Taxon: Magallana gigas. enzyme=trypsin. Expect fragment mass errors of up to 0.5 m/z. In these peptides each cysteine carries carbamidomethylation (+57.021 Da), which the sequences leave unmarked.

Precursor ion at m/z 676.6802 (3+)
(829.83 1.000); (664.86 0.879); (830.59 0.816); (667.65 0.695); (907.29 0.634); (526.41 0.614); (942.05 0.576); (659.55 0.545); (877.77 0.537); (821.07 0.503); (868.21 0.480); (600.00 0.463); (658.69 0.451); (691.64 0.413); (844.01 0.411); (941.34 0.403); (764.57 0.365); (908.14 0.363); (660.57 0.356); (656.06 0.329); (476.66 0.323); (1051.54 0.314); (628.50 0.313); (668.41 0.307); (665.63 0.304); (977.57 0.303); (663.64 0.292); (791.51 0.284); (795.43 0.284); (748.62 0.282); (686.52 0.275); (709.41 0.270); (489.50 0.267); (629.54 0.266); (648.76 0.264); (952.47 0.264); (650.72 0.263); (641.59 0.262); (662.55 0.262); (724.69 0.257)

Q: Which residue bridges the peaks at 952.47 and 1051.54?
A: The gap amounts to 99.07; the matching residue is valine (V) at residue mass 99.07.

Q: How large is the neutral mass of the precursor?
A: From (m/z − 1.00728) × 3 we get 2027.019 Da.

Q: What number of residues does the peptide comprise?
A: Residue count: 19.

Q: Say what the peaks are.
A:
  686.52 y7
  977.57 y10 +FGS
  489.50 y10++
  952.47 b8
  1051.54 b9 +V
  526.41 b9++
  600.00 b10++ +F
  628.50 b11++ +G
  764.57 b15++
  821.07 b16++ +L
  877.77 b17++ +L
  941.34 b18++ +Q

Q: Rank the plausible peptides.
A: HNWSAENIVFGSGGALLQK
Probability: 99%
Other contenders: none

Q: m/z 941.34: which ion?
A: The m/z 941.34 peak is b18++, meaning the first 18 residues (HNWSAENIVFGSGGALLQ), charge 2+.

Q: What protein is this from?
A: Nicotinamide phosphoribosyltransferase (CGI_10023358, K1PPJ6), residues 355 to 373.

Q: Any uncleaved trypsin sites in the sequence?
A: It has none.